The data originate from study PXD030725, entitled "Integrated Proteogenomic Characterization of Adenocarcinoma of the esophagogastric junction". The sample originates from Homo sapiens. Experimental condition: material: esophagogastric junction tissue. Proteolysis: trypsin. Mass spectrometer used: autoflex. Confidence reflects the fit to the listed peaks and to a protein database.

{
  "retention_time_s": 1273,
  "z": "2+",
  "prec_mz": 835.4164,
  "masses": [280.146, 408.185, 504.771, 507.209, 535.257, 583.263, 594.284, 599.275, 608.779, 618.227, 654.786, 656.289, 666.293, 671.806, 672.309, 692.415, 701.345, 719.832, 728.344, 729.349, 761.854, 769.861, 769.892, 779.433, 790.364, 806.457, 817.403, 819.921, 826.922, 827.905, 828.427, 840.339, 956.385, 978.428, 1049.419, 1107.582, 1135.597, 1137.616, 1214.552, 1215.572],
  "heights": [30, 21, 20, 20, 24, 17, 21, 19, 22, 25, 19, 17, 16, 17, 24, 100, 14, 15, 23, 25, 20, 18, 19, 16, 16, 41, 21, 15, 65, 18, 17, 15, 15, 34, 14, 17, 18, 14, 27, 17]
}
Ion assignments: b6 at 692.415; precursor-NH3 2+ at 826.922; b7 at 806.457; y8 at 978.428; y10 at 1214.552; y4 at 535.257; y11 2+ M+1 at 672.309; y12 2+ at 728.344; y10-NH3 2+ at 599.275; y13-H2O 2+ at 769.861; b10 at 1135.597; y11 2+ at 671.806; y12-NH3 2+ at 719.832
Best match: LTLQHVNSNQC[Carbamidomethyl]LDK
Estimated probability: 0.90
PTMs: carbamidomethylation on C11; Theoretical neutral mass: 1668.8254 Da; Precursor mass error: -4.3 ppm; Bond coverage: 6 of 13; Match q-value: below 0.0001; Species: Homo sapiens; Precursor neutral mass: 1668.818 Da; Order not shown by the fragments: L1-T2, H5-V6, S8-Q10, C11-K14